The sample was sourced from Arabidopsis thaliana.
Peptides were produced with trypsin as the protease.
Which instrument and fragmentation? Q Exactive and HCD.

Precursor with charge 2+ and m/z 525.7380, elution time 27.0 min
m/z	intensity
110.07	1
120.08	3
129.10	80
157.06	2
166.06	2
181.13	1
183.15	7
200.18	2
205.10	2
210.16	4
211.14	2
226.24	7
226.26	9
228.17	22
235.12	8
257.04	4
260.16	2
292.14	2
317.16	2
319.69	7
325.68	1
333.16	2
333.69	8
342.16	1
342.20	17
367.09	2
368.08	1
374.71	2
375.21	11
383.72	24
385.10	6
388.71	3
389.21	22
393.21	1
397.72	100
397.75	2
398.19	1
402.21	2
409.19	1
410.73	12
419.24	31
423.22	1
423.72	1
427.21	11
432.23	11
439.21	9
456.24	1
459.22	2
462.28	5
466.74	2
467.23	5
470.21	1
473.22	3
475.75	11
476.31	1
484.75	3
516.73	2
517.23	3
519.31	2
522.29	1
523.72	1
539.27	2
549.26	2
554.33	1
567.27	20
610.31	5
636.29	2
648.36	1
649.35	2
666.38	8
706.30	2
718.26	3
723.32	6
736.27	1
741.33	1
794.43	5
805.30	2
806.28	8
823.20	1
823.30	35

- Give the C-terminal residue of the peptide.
  Residue: serine (S).

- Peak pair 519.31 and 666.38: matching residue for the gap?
  The observed gap, 147.07, agrees with the residue mass of phenylalanine (F), 147.07.

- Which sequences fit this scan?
  KVPHGFQC[+47.9847]S (prob. 90%)

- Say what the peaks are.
  397.72 [b7++] | 823.30 [y7] | 389.21 [b7-NH3++] | 228.17 [b2] | 567.27 [internal-PHGFQ] | 439.21 [internal-PHGF] | 806.28 [y7-NH3] | 666.38 [b6] | 235.12 [internal-PH] | 333.69 [b6++] | 385.10 [y3] | 794.43 [b7] | 462.28 [b4] | 257.04 [y2] | 210.16 [b2-H2O] | 388.71 [b7-H2O++] | 473.22 [b8++] | 517.23 [precursor-NH3++] | 120.08 [immonium F] | 718.26 [internal-PHGFQC[+47.9847]] | 367.09 [y3-H2O] | 292.14 [internal-PHG] | 649.35 [b6-NH3] | 260.16 [b5++] | 205.10 [internal-GF] | 516.73 [precursor-H2O++] | 805.30 [y7-H2O] | 333.16 [internal-GFQ] | 519.31 [b5] | 200.18 [a2] | 211.14 [b2-NH3] | 470.21 [internal-HGFQ] | 110.07 [immonium H] | 368.08 [y3-NH3] | 342.16 [internal-HGF] | 648.36 [b6-H2O]

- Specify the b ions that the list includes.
  b2, b4, b5, b6, b7 and b8.

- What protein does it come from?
  At2g45180 (At2g45180, Q42044), residues 126 to 134.